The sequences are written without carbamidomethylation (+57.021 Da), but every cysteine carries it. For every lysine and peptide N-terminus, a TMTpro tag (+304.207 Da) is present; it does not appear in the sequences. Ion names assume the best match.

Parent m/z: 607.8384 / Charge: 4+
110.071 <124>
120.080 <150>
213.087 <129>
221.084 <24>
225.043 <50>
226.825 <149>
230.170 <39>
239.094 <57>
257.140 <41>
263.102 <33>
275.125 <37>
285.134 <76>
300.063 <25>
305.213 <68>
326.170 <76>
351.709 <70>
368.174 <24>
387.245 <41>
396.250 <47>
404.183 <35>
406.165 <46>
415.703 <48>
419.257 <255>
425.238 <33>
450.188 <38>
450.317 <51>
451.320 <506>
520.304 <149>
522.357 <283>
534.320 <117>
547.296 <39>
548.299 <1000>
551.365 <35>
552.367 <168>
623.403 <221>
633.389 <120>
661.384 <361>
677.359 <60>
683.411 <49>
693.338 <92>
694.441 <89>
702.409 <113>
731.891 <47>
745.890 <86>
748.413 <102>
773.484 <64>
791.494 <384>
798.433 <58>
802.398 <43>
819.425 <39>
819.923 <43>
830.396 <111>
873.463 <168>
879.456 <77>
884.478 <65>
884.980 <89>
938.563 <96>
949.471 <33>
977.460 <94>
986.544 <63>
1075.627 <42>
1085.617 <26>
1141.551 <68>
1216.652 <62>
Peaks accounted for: y1 at 451.32, y2 at 522.36, y3 at 623.40, y4 at 694.44, y5 at 791.49, y5++ at 396.25, y6 at 938.56, y7 at 1075.63, y13++ at 884.48, b1 at 419.26, b2 at 548.30, b3 at 661.38, b5 at 873.46, b6 at 986.54, b7 at 1085.62, b8 at 1216.65, b9++ at 677.36, b10++ at 745.89, b11++ at 819.43, y5-H2O at 773.48, y5-H2O++ at 387.25, a2 at 520.30, a3 at 633.39, internal PD at 213.09, internal HF-CO at 257.14, internal HH at 275.13, internal HF at 285.13, internal LPD at 326.17, internal VMH at 368.17, internal MHH at 406.17, internal PDLV at 425.24, internal PDLVMH at 693.34, immonium H at 110.07, immonium F at 120.08, tag ion at 305.21, b11++ M+1 at 819.92, y13++ M+1 at 884.98
Peptide: NELPDLVMHHFPATAK [near certain]
Calculated mass: 2427.3230 Da
Share of listed intensity explained: 75%
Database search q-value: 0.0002
Measured neutral mass: 2427.324 Da
Order not fixed by the main ion series: P4-D5

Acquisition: The peptides result from digestion with trypsin. Spectra were acquired on Orbitrap Fusion Lumos.